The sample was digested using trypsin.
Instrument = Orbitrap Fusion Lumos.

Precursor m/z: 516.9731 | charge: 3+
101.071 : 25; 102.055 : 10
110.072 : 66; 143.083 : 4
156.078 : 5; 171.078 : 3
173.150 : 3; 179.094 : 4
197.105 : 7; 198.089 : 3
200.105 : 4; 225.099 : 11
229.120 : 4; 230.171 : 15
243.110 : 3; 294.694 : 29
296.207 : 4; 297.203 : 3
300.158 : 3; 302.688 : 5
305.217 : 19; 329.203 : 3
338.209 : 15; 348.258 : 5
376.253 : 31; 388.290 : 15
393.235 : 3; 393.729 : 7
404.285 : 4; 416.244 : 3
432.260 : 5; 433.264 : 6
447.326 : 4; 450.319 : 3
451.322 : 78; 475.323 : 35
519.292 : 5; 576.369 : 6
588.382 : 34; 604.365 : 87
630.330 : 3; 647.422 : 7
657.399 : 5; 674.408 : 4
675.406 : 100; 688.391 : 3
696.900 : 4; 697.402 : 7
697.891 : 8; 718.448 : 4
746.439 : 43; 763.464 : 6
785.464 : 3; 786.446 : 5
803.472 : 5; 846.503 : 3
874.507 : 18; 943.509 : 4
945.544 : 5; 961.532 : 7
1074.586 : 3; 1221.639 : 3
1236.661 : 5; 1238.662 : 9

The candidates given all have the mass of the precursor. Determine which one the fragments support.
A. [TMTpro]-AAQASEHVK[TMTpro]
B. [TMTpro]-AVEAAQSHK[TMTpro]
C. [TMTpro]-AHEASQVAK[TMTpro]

(B)
The b and y ion matches total 2 for A, 14 for B and 2 for C.

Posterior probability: 0.99
What each peak is: imm Q (101.07), imm E (102.06), imm H (110.07), int. AA (143.08), int. SH-CO (197.11), int. AQ (200.11), int. SH (225.10), int. VE (229.12), y2++ (294.69), int. VEA (300.16), intact tag (305.22), y3-H2O++ (329.20), y3++ (338.21), a1+ (348.26), b1+ (376.25), y4-H2O++ (393.24), y4-NH3++ (393.73), a2+ (447.33), y1+ (451.32), b2+ (475.32), a3+ (576.37), y2+ (588.38), b3+ (604.37), y3-H2O+ (657.40), b4+ (675.41), a5+ (718.45), b5+ (746.44), y4-H2O+ (785.46), y4-NH3+ (786.45), y4+ (803.47), a6+ (846.50), b6+ (874.51), y6+ (945.54), b7+ (961.53), y7+ (1074.59)